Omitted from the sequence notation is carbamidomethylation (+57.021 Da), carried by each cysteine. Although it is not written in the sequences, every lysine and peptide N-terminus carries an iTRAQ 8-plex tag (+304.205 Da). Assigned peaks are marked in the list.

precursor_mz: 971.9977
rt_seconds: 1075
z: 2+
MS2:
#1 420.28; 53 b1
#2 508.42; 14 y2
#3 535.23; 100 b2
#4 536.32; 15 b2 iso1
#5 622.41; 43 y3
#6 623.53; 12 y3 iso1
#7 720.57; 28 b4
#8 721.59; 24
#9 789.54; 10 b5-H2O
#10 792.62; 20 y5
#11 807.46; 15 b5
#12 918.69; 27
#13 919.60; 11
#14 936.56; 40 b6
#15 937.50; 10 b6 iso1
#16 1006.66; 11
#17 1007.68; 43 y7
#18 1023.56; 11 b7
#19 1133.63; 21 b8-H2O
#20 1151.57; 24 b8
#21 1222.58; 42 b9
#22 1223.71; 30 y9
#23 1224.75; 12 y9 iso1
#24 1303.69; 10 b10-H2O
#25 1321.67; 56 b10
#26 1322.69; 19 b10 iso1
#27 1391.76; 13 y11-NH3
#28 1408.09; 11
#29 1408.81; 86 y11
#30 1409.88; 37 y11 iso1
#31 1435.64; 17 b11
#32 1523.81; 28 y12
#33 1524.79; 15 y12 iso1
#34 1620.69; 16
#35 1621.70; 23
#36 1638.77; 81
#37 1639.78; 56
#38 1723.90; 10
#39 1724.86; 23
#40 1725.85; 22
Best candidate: DDGQSESQAVNGK
Conf.: confident
PTMs: only the fixed ones | Molecular formula: C65[13C]14H131N23[15N]2O31 | Bond coverage: 10 of 12 | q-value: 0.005 | Protein match: Chromogranin-A (Chga, P10354) | Residues the ladder does not order: G3-Q4, G12-K13

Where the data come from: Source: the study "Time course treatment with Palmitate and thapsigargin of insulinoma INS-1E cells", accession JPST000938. Source organism: Rattus rattus. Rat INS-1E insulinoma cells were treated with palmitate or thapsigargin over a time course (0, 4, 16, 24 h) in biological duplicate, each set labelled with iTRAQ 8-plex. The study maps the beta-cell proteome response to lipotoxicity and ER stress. Experimental condition: material: INS-1E insulinoma cells; strain: INS-1E. Protein cleavage by trypsin. The spectra come from LTQ Orbitrap Velos, and fragmentation was by CID. Fragment m/z values are accurate only to about 0.5.